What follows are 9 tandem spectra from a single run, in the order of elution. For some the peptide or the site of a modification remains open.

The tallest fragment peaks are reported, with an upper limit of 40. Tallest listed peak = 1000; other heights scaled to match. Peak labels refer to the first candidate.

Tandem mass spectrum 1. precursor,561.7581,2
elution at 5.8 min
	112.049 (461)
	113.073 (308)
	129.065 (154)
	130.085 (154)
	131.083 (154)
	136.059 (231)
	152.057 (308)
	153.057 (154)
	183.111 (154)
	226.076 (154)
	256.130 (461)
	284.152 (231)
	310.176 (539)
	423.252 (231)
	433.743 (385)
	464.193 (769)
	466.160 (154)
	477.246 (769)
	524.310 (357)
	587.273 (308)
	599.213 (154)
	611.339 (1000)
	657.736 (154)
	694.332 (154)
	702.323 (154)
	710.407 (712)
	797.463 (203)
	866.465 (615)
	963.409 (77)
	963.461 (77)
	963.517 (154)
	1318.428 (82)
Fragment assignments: y2 +YK = 310.176, y4 +TL = 524.310, y5 +S = 611.339, y6 +V = 710.407, y1-NH3 = 130.085, y8-H3PO4 = 866.465, y9-H3PO4++ = 477.246, a2 = 131.083
Rank 1: ASS[+79.9663]SVSTLYK - 0.60; alternatively ASSS[+79.9663]VSTLYK - 0.30; alternatively AS[+79.9663]SSVSTLYK - 0.05
The site of the modification is ambiguous.
Precursor neutral mass: 1121.502 Da

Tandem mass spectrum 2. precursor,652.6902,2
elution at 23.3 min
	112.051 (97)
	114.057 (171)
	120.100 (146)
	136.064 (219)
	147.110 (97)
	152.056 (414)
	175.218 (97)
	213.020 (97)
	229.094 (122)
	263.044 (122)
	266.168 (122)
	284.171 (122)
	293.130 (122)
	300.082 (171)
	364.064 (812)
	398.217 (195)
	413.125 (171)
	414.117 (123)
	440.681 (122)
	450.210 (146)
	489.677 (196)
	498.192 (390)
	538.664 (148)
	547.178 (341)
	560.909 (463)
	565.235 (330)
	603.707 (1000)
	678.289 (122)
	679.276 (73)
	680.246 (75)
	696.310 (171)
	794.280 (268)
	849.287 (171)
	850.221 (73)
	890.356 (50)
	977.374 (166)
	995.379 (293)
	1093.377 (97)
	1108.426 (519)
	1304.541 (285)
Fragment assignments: y1 +K = 147.110, y2 +H = 284.171, y4 +GG = 398.217, y6 +DS[+79.9663] = 680.246, y7 +N = 794.280, y9++ +S[+79.9663]D = 538.664, y7-H3PO4 = 696.310, y9-H3PO4++ = 489.677, y10-H3PO4 = 1093.377, y10-H3PO4++ = 547.178, b4-H3PO4 = 413.125, p-H3PO4++ = 603.707
Rank 1: [+42.0106]-ADS[+79.9663]DNDS[+79.9663]GGHK - 0.90
Monoisotopic mass: 1303.3755 Da
Share of listed intensity explained: 32%
Cleavages seen: 6 of 10
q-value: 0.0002
Protein: Nuclear transcription factor Y subunit B-3 (NFYB3, O23310)
Precursor neutral mass: 1303.366 Da

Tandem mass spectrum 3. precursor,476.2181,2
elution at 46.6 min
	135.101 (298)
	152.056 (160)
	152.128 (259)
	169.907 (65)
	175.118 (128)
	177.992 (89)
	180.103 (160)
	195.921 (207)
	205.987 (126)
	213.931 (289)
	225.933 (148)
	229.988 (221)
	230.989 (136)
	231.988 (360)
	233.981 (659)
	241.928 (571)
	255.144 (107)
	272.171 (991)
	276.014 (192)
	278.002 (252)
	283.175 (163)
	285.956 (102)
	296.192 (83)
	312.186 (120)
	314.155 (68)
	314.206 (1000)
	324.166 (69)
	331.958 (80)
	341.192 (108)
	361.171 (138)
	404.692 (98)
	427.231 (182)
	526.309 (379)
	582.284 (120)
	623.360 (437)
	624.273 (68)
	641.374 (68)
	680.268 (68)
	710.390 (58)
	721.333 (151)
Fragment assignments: y1 +R = 175.118, y2 +P = 272.171, y6 = 721.333, y6++ = 361.171, y7++ +S = 404.692, b6 = 680.268, y2-NH3 = 255.144, y3-H3PO4 = 341.192, y5-H3PO4 = 526.309, y6-H3PO4 = 623.360, y6-H3PO4++ = 312.186, y7-H3PO4 = 710.390, b6-H3PO4 = 582.284, p-H3PO4++ = 427.231, int. PGK = 283.175
Rank 1: [+42.0106]-TSPGKS[+79.9663]PR - 0.99
Monoisotopic mass: 950.4223 Da
Share of listed intensity explained: 36%
Cleavages seen: 4 of 7
Precursor neutral mass: 950.422 Da

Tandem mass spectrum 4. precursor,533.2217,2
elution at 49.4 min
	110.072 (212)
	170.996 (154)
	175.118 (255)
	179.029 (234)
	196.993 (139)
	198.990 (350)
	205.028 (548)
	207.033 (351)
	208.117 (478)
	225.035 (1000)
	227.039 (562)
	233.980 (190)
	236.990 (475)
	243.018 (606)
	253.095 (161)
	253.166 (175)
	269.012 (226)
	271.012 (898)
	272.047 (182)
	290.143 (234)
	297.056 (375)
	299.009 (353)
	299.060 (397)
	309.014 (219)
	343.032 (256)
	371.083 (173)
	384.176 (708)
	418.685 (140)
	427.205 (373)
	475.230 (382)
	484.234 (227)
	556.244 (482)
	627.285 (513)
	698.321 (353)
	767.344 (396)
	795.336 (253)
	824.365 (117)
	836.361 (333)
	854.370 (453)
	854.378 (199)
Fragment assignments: y1 +R = 175.118, y2 +D = 290.143, y3 +H = 427.205, y4 +E = 556.244, y5 +A = 627.285, y6 +A = 698.321, y7-H3PO4 = 767.344, y7-H3PO4++ = 384.176, y8-H3PO4 = 854.378, p-H3PO4++ = 484.234, imm(H) = 110.072
Rank 1: ISS[+79.9663]AAEHDR - 0.98
Monoisotopic mass: 1064.4288 Da
Share of listed intensity explained: 28%
Cleavages seen: 6 of 8
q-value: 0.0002
Precursor neutral mass: 1064.429 Da

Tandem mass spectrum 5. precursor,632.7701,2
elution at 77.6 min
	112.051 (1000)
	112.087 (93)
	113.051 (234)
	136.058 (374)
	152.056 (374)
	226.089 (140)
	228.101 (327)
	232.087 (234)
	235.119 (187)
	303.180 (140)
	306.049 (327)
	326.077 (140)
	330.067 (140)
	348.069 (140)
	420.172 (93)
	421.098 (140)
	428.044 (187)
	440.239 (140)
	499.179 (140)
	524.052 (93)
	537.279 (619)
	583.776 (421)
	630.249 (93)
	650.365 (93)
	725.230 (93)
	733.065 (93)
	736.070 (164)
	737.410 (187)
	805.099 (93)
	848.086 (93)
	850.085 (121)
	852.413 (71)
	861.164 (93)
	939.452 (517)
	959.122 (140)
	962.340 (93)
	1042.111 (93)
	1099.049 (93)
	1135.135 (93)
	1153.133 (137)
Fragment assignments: y2 +QR = 303.180, y3 +H = 440.239, y4 +P = 537.279, y5 +L = 650.365, y6 +S = 737.410, y8 +SD = 939.452, b3 +S[+79.9663]SA = 326.077, b3-H3PO4 = 228.101, p-H3PO4++ = 583.776, imm(R-NH3) = 112.087
Rank 1: S[+79.9663]SASDSLPHQR - 0.55; alternatively SS[+79.9663]ASDSLPHQR - 0.30; alternatively SSAS[+79.9663]DSLPHQR - 0.10
The site of the modification is ambiguous.
Precursor neutral mass: 1263.526 Da

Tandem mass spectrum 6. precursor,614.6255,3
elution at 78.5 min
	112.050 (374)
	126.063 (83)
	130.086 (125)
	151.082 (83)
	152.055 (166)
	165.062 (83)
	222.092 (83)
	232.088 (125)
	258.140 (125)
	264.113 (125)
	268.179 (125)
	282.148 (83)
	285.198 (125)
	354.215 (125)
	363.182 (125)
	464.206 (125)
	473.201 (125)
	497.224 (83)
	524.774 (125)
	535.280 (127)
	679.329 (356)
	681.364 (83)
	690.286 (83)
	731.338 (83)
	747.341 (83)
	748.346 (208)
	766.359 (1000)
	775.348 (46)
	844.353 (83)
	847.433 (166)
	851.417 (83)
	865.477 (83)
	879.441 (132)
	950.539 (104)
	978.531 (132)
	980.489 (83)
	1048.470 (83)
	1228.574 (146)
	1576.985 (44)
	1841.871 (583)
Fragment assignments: y3 +SEK = 363.182, y5 +AT = 535.280, y7 +GS = 679.329, y8 +S = 766.359, y9 +L = 879.441, y10 +T = 980.489, b2 +RK = 285.198, b6 = 775.348, y1-NH3 = 130.086, y2-H2O = 258.140, y8-H2O = 748.346, b2-NH3 = 268.179, b9-H3PO4 = 978.531, b14-H2O++ = 731.338, p = 1841.871
Rank 1: RKS[+79.9663]PPESTLSGSATSEK - 0.95
Monoisotopic mass: 1840.8568 Da
Share of listed intensity explained: 54%
Cleavages seen: 8 of 16
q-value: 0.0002
Precursor neutral mass: 1840.855 Da

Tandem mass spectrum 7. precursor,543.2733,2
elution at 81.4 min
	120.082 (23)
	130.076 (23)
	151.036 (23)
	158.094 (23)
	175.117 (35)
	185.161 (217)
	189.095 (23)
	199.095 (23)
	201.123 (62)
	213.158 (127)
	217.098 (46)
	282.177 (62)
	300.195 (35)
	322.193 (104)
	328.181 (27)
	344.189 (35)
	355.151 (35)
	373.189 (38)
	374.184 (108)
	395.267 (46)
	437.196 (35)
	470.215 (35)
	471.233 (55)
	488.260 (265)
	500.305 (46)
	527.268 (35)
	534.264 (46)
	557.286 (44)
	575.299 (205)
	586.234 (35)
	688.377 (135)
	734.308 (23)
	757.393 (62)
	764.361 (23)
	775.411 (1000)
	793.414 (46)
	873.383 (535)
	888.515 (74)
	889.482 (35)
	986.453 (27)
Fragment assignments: y1 +R = 175.117, y2 +F = 322.193, y4 +PS[+79.9663] = 586.234, y7 +SLS = 873.383, y7++ = 437.196, y8 +L = 986.453, b2 +VL = 213.158, b3 +S = 300.195, b5 +LS = 500.305, b7 +PS[+79.9663] = 764.361, y1-NH3 = 158.094, y4-H3PO4 = 488.260, y5-H3PO4 = 575.299, y6-H3PO4 = 688.377, y7-H3PO4 = 775.411, b3-H2O = 282.177, b4-H2O = 395.267, p-H2O++ = 534.264, int. LS = 201.123, imm(F) = 120.082
Rank 1: VLSLSPS[+79.9663]FR - 0.98
Monoisotopic mass: 1084.5318 Da
Share of listed intensity explained: 74%
Cleavages seen: 6 of 8
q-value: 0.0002
Precursor neutral mass: 1084.532 Da

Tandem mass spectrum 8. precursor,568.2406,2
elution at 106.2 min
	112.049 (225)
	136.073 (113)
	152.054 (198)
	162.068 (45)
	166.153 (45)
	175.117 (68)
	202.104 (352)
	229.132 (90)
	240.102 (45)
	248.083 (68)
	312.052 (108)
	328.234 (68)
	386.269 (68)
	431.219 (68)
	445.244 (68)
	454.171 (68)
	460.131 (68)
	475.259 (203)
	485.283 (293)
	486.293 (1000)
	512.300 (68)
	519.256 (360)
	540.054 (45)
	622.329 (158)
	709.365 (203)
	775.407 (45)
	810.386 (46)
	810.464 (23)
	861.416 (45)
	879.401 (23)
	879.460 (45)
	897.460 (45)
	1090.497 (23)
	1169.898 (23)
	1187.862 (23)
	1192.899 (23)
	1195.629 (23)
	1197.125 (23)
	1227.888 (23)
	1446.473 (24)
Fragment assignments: y1 +R = 175.117, y5 = 475.259, y6 +F = 622.329, y7 +S = 709.365, y2-NH3 = 229.132, p-H3PO4++ = 519.256
Rank 1: SAS[+79.9663]TSFTGAAR - 0.45; alternatively S[+79.9663]ASTSFTGAAR - 0.25; alternatively SAST[+79.9663]SFTGAAR - 0.15
The site of the modification is ambiguous.
Precursor neutral mass: 1134.467 Da

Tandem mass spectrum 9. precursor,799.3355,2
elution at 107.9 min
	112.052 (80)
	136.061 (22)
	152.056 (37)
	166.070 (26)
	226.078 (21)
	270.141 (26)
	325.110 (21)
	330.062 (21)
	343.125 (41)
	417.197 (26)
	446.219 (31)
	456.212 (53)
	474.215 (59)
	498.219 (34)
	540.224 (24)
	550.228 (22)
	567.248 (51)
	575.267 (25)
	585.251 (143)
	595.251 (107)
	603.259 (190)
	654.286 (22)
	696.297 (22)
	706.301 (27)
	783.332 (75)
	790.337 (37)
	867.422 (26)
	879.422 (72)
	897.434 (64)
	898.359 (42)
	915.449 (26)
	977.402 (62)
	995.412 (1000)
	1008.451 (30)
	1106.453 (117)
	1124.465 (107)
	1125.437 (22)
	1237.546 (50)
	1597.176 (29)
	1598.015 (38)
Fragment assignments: y5 = 595.251, y6 +T = 696.297, y7 +S = 783.332, y8 +D = 898.359, y9 +P = 995.412, y10 +E = 1124.465, y11 +L = 1237.546, y13++ +SS = 706.301, b5 = 474.215, b6 +E = 603.259, y9-H3PO4 = 897.434, y9-H2O = 977.402, y10-H2O = 1106.453, y12-NH3++ = 654.286, b4-H2O = 343.125, b5-H2O = 456.212, b6-H2O = 585.251, a6 = 575.267, p-H2O++ = 790.337, int. ESSL = 417.197, int. PDSTP = 498.219
Rank 1: GESSLEPDSTPSS[+79.9663]PK - 0.95
Monoisotopic mass: 1596.6556 Da
Share of listed intensity explained: 79%
Cleavages seen: 8 of 14
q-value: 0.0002
Precursor neutral mass: 1596.656 Da

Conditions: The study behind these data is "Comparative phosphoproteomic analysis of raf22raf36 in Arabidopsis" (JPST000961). Species: Arabidopsis thaliana. Enzymatic digestion was performed using trypsin. Mass spectrometer used: TripleTOF 5600.